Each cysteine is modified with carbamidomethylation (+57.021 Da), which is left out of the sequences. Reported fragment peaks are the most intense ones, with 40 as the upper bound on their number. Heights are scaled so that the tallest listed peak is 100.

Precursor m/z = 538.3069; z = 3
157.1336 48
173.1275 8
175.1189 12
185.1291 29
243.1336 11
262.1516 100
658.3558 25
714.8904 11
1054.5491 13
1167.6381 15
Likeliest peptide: ALIEAVGAREILDSR
ID confidence: 0.90
Elemental formula: C69H121N21O23 | Theoretical neutral mass: 1611.8944 Da | Share of listed intensity explained: 87% | Bonds covered: 4 of 14 | From protein: Phosphopyruvate hydratase (eno, A0ACD4B373) | Location: 2-16 | Order not fixed by the main ion series: A1-L2, E4-D13
Annotated peaks: 157.13 a2, 175.12 y1, 185.13 b2, 243.13 int(IE), 262.15 y2, 658.36 y12++, 714.89 y13++

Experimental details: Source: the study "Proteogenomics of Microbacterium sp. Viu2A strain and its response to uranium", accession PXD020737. Organism of origin: Microbacterium sp. Conditions of this sample: strain: Viu2A. Proteolysis was carried out with trypsin. Mass spectrometer: Q Exactive HF.